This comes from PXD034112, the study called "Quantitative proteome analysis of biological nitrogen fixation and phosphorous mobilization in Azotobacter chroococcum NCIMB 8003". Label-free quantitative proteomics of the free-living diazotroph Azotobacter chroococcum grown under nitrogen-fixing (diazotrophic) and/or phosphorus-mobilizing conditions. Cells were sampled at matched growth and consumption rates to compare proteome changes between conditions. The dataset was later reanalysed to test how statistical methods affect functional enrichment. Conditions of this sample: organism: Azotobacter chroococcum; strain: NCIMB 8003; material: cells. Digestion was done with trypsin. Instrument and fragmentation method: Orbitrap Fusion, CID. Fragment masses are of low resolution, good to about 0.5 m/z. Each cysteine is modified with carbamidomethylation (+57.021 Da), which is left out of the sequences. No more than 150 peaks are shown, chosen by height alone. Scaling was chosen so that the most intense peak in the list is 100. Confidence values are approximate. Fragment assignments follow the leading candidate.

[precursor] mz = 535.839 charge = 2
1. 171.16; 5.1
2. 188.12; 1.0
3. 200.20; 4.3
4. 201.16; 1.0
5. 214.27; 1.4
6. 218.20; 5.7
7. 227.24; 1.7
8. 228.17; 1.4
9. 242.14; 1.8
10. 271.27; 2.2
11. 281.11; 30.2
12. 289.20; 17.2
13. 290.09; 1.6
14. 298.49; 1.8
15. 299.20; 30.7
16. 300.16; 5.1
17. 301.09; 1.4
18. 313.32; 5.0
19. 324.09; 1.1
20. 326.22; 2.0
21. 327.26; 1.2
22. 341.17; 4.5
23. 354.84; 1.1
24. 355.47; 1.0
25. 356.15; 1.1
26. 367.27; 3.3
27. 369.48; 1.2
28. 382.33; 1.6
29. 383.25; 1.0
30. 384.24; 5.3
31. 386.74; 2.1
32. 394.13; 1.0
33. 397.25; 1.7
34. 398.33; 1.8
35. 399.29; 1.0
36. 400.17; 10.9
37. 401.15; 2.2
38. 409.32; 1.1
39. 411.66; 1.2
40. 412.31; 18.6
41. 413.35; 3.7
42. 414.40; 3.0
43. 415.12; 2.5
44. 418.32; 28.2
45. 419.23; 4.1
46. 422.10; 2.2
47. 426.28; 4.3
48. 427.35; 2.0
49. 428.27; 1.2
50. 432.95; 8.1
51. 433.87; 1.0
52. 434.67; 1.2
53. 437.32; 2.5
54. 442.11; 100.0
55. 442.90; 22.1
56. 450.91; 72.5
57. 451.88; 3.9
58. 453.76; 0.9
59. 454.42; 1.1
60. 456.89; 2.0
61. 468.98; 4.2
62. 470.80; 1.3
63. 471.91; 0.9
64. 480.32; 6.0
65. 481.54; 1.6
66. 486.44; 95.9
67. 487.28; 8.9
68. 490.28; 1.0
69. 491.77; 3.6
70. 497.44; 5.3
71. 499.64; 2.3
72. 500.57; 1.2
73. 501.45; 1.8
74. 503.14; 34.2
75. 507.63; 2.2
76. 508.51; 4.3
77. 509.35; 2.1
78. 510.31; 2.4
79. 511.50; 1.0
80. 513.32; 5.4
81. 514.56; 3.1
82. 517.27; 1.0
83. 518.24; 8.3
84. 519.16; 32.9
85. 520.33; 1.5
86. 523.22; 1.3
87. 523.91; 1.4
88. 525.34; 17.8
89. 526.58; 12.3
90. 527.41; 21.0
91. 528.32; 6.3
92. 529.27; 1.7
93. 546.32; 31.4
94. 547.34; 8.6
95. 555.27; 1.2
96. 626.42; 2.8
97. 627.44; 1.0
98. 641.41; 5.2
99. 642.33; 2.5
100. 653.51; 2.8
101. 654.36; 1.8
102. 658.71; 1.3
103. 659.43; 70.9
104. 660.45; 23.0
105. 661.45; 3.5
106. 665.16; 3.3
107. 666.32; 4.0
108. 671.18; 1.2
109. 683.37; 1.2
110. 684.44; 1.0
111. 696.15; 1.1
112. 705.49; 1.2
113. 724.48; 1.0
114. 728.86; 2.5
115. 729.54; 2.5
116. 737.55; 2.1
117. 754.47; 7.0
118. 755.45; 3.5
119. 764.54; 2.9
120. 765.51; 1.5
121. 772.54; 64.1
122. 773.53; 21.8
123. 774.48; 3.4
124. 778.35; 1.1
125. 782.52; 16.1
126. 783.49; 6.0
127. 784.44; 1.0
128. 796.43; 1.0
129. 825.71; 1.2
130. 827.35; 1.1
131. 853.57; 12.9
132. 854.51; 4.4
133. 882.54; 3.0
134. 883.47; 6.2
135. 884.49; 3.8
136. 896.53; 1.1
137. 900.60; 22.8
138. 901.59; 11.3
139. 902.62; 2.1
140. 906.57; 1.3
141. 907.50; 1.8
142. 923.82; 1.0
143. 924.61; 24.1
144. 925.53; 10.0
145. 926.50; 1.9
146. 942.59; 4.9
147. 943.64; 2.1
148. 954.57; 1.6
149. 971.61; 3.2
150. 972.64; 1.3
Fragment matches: 218.20 is y2 | 289.20 is y3 | 418.32 is y4 | 546.32 is y5 | 659.43 is y6 | 772.54 is y7 | 900.60 is y8 | 450.91 is y8²⁺ | 971.61 is y9 | 486.44 is y9²⁺ | 171.16 is b2 | 299.20 is b3 | 412.31 is b4 | 525.34 is b5 | 653.51 is b6 | 782.52 is b7 | 853.57 is b8 | 924.61 is b9 | 200.20 is y2-H2O | 400.17 is y4-H2O | 641.41 is y6-H2O | 882.54 is y8-H2O | 281.11 is b3-H2O | 764.54 is b7-H2O | 384.24 is a4 | 413.35 is b4 M+1 | 419.23 is y4 M+1 | 547.34 is y5 M+1 | 660.45 is y6 M+1 | 773.53 is y7 M+1 | 783.49 is b7 M+1 | 854.51 is b8 M+1 | 901.59 is y8 M+1 | 925.53 is b9 M+1 | 972.64 is y9 M+1
First choice: VAQLLKEAAK (99%)
Modifications: none | Calculated monoisotopic mass: 1069.6495 Da | Bond coverage: 9 of 9 | Measured neutral mass: 1069.663 Da | Stretches of unproven order: none